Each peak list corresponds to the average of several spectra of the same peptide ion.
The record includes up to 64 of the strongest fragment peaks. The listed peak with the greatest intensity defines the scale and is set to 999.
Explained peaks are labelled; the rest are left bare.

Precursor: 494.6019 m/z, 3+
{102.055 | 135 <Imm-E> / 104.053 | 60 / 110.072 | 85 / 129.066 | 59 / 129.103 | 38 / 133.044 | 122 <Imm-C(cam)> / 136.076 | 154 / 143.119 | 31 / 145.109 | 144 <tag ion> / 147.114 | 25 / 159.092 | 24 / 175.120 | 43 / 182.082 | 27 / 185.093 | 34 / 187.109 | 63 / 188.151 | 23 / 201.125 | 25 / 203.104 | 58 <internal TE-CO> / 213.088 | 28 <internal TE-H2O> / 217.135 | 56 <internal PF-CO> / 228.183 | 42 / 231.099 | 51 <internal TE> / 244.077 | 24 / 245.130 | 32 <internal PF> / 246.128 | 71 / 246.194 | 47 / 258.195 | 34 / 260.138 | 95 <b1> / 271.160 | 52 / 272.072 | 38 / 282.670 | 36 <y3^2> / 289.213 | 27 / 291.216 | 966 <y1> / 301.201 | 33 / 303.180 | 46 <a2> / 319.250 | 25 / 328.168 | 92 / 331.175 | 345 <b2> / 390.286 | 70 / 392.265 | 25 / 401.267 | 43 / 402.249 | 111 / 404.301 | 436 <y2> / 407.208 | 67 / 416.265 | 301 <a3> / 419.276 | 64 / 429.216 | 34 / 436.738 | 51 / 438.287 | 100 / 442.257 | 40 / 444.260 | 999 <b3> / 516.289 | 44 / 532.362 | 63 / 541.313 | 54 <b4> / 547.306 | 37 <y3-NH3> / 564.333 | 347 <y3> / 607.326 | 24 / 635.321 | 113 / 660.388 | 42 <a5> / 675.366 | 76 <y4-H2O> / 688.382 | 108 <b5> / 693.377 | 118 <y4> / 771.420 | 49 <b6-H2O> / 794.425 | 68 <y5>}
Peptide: [+144.1021]-DALPFTEC[+57.0215]LK[+144.1021]
Estimated confidence: near certain, 99%
PTMs: an iTRAQ 4-plex tag on the N-terminus, carbamidomethylation on C8 and an iTRAQ 4-plex tag on K10 | Intensity explained: 70% | Bond coverage: 9 of 9

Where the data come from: Sample species: Plasmodium falciparum. The fragmentation method was HCD.